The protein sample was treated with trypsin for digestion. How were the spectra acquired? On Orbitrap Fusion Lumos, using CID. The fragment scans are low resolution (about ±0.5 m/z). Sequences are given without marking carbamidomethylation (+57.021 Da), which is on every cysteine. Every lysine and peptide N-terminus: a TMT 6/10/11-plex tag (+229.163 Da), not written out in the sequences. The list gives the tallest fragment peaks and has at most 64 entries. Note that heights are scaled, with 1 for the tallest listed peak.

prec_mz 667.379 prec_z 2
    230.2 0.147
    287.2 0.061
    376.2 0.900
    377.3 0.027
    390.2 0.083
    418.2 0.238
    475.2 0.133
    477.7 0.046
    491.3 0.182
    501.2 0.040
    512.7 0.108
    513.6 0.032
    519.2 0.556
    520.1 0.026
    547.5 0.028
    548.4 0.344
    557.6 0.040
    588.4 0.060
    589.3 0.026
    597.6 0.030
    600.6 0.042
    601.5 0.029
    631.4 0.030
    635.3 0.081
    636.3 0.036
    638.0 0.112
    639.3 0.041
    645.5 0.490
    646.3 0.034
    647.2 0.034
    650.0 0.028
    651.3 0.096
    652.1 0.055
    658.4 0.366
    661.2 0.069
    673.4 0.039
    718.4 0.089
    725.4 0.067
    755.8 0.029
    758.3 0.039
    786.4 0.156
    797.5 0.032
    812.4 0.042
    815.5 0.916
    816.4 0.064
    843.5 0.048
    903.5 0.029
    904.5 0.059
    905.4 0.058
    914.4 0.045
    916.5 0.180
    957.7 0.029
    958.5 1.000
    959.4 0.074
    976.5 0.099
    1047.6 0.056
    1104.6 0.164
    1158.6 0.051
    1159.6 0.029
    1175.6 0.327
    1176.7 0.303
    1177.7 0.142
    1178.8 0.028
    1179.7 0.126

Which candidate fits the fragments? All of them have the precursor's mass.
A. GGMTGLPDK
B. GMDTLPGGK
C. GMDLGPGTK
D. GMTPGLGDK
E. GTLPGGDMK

Choice D, GMTPGLGDK. Match counts for b and y ions: 9 for A, 6 for B, 9 for C, 15 for D and 5 for E.

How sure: 99%
Fragment annotation: 287.2 is b1, 376.2 is y1, 377.3 is y1 13C, 390.2 is a2, 418.2 is b2, 491.3 is y2 or a3, 501.2 is b3-H2O, 519.2 is b3, 520.1 is b3 13C, 548.4 is y3, 658.4 is precursor-H2O 2+, 673.4 is b5, 718.4 is y5, 786.4 is b6, 797.5 is y6-H2O, 815.5 is y6, 816.4 is y6 13C, 843.5 is b7, 916.5 is y7, 958.5 is b8, 959.4 is b8 13C, 1047.6 is y8